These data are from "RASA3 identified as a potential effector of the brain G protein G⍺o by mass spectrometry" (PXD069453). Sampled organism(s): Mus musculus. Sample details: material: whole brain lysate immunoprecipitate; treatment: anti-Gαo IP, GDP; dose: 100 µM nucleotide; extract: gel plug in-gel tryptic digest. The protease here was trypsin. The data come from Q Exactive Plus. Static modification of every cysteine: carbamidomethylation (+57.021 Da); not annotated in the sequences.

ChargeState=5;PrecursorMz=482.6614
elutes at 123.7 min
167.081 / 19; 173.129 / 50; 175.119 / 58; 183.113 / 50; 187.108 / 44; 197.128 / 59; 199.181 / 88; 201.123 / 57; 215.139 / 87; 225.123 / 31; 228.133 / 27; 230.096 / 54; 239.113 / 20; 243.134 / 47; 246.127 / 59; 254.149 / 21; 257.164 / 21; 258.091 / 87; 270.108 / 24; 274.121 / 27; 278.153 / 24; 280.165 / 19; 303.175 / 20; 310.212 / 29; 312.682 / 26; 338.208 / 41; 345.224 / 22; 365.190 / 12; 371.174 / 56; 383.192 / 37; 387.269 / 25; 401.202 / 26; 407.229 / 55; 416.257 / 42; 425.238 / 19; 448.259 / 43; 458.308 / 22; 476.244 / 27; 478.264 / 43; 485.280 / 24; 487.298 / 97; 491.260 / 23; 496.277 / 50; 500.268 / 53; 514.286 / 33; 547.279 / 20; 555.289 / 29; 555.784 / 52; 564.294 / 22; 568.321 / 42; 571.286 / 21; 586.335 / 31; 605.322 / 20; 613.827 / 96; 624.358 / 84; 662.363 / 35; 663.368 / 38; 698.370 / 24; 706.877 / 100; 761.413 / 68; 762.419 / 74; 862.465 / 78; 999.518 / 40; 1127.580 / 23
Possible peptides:
#1 ELISAPCLISVVQHTHHAIQR	high
Modified residues: only the fixed ones
Formula: C105H173N33O30S
Calculated monoisotopic mass: 2408.2747 Da
Precursor mass error: -1.7 ppm
Explained intensity: 69%
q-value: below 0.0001
Protein's organism: Mus musculus
Observed mass: 2408.271 Da
Peak assignments: internal IS-28 (173.129), y1 (175.119), internal IS-18 (183.113), internal SV (187.108), internal IS (201.123), a2 (215.139), b2-18 (225.123), internal VQ (228.133), internal PC-28 (230.096), internal HT (239.113), b2 (243.134), internal CL-28 (246.127), internal PC (258.091), internal CL (274.121), y2 (303.175), y5^2+ (312.682), b3-18 (338.208), internal VQH (365.190), internal PCL (371.174), y3 (416.257), b4-18 (425.238), y4 (487.298), y8-18^2+ (491.260), b5-18 (496.277), y8^2+ (500.268), b5 (514.286), y9-18^2+ (555.289), y9-17^2+ (555.784), y9^2+ (564.294), internal PCLIS (571.286), y10-17^2+ (605.322), y10^2+ (613.827), y5 (624.358), y11^2+ (663.368), y12-17^2+ (698.370), y12^2+ (706.877), y6 (761.413), y7 (862.465), y8 (999.518), y9 (1127.580)